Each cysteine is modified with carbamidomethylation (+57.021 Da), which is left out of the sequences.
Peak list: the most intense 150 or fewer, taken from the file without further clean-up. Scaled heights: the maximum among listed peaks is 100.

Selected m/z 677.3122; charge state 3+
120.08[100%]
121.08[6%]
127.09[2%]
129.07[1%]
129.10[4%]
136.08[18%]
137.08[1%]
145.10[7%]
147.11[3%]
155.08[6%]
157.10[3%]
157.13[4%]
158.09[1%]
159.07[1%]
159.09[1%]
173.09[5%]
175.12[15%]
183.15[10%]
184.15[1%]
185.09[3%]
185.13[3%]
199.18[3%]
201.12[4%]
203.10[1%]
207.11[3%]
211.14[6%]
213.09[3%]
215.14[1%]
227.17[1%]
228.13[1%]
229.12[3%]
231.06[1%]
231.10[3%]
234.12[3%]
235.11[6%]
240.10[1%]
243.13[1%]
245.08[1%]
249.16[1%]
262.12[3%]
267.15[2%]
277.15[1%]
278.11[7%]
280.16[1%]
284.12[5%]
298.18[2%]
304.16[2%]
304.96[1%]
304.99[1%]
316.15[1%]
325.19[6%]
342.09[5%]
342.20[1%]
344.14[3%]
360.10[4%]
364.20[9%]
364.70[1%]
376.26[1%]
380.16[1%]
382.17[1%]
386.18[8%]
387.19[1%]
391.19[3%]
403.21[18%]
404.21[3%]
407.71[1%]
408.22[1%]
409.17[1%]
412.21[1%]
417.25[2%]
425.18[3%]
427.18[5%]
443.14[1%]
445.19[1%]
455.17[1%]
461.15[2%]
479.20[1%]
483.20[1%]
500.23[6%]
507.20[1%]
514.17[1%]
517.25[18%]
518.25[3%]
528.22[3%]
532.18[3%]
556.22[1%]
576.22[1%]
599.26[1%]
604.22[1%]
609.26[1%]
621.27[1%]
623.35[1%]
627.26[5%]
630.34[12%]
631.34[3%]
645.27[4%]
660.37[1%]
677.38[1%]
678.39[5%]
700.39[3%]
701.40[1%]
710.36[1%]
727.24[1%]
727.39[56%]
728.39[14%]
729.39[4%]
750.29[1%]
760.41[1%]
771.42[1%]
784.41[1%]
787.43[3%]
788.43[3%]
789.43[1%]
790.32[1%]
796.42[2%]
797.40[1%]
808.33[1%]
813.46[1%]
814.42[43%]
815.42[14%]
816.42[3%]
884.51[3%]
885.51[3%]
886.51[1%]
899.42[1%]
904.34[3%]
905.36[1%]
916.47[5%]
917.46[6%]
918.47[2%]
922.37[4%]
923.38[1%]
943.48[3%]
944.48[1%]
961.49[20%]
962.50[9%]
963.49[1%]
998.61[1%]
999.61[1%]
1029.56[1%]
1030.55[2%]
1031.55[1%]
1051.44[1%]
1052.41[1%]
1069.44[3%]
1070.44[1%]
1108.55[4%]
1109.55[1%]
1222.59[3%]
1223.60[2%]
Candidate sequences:
- ATEN[+0.9840]DIYNFFSPLNPMR - 98%
PTMs: deamidation on N4
Theoretical neutral mass: 2028.9251 Da
Precursor error: -5.1 ppm
Explained intensity: 82%
Bonds covered: 12 of 16
Protein: Heterogeneous nuclear ribonucleoprotein H2 (Hnrnph2, P70333)
Location: 300-316
Species: Mus musculus
Measured neutral mass: 2028.915 Da
Peak assignments:
* 120.08 = Imm-F
* 121.08 = Imm-F+i
* 136.08 = Imm-Y
* 137.08 = Imm-Y+i
* 145.10 = a2
* 155.08 = b2-H2O
* 157.10 = internal-SP-CO
* 158.09 = y1-NH3
* 173.09 = b2
* 175.12 = y1
* 183.15 = internal-PL-CO
* 184.15 = internal-PL-CO+i
* 185.09 = internal-SP
* 201.12 = internal-DI-CO
* 203.10 = internal-TE-CO
* 207.11 = internal-FS-CO
* 211.14 = internal-PL
* 213.09 = internal-TE-H2O
* 228.13 = internal-LN
* 229.12 = internal-DI
* 231.06 = internal-N[+0.9840]D
* 231.10 = internal-TE
* 234.12 = internal-NF-CO
* 235.11 = internal-FS
* 245.08 = internal-EN[+0.9840]
* 249.16 = internal-IY-CO
* 262.12 = internal-NF
* 277.15 = internal-IY
* 278.11 = internal-YN
* 280.16 = internal-SPL-H2O
* 284.12 = b3-H2O
* 298.18 = internal-SPL
* 325.19 = internal-PLN
* 342.09 = internal-EN[+0.9840]D-H2O
* 344.14 = internal-N[+0.9840]DI
* 360.10 = internal-EN[+0.9840]D
* 364.20 = y6^2
* 364.70 = y6^2+i
* 382.17 = internal-FFS
* 386.18 = y3-NH3
* 387.19 = y3-NH3+i
* 391.19 = internal-IYN
* 403.21 = y3
* 404.21 = y3+i
* 407.71 = y7^2
* 412.21 = internal-SPLN
* 425.18 = internal-YNF
* 461.15 = internal-TEN[+0.9840]D
* 500.23 = y4-NH3
* 514.17 = b5-H2O
* 517.25 = y4
* 518.25 = y4+i
* 532.18 = b5
* 627.26 = b6-H2O
* 630.34 = y5
* 631.34 = y5+i
* 645.27 = b6
* 710.36 = y6-NH3
* 727.39 = y6
* 728.39 = y6+i
* 729.39 = y6+2i
* 790.32 = b7-H2O
* 797.40 = y7-NH3
* 808.33 = b7
* 814.42 = y7
* 815.42 = y7+i
* 816.42 = y7+2i
* 905.36 = b8-NH3
* 922.37 = b8
* 923.38 = b8+i
* 943.48 = y8-H2O
* 944.48 = y8-H2O+i
* 961.49 = y8
* 962.50 = y8+i
* 963.49 = y8+2i
* 1051.44 = b9-H2O
* 1052.41 = b9-NH3
* 1069.44 = b9
* 1070.44 = b9+i
* 1108.55 = y9
* 1109.55 = y9+i
* 1222.59 = y10
* 1223.60 = y10+i

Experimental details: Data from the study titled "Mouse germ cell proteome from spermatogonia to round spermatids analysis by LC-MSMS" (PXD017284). Species sampled: Mus musculus. The sample: material: male germ cells; fraction: fraction 3. Digestion: trypsin. Fragment spectra were generated by HCD and measured on Q Exactive HF.